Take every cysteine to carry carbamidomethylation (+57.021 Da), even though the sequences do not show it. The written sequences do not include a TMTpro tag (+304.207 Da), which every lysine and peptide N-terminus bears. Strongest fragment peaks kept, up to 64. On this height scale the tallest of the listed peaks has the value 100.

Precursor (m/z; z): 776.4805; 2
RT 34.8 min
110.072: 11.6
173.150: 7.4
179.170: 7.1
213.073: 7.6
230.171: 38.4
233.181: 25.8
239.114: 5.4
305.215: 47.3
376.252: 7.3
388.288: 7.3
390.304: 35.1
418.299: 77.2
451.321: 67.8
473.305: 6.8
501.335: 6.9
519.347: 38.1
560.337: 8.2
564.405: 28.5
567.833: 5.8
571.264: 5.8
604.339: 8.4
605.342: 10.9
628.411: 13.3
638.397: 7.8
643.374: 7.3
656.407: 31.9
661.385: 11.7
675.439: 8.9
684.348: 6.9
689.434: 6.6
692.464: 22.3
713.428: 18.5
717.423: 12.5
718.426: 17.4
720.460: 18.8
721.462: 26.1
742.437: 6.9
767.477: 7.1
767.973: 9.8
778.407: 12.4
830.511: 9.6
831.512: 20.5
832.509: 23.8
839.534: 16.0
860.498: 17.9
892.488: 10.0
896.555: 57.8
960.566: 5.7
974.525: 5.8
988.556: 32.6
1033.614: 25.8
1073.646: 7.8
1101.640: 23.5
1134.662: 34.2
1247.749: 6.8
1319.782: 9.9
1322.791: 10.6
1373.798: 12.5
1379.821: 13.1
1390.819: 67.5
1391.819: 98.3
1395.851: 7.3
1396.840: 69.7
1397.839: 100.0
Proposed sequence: ITHGFQLK, 0.99
Mods: only the fixed ones; Elemental formula: C60[13C]14H120N14[15N]4O17; Matched intensity: 48%; Cleavages seen: 7 of 7; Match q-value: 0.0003; Source protein: CCR4-NOT transcription complex subunit 6-like (CNOT6L, Q96LI5); Position in protein: 460-467; Residues the ladder does not order: none
Explained peaks:
m/z 418.299: b1
m/z 451.321: y1
m/z 896.555: y5
m/z 305.215: intact tag
m/z 519.347: b2
m/z 390.304: a1
m/z 1134.662: y7
m/z 988.556: b6
m/z 656.407: b3
m/z 564.405: y2
m/z 1033.614: y6
m/z 1101.640: b7
m/z 692.464: y3
m/z 713.428: b4
m/z 860.498: b5
m/z 839.534: y4
m/z 628.411: a3
m/z 110.072: Imm-H
m/z 767.973: p-NH3^2+
m/z 675.439: y3-NH3
m/z 1073.646: a7
m/z 638.397: b3-H2O
m/z 767.477: p-H2O^2+
m/z 501.335: b2-H2O
m/z 567.833: y7^2+
m/z 960.566: a6
m/z 239.114: internal TH

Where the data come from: The sample analysed here came from Homo sapiens. Conditions of this sample: material: cells; health: childhood B cell precursor acute lymphoblastic leukemia; extract: soluble protein after heat treatment; fraction: 57. The protease used was trypsin. These are HCD spectra acquired on Q Exactive HF.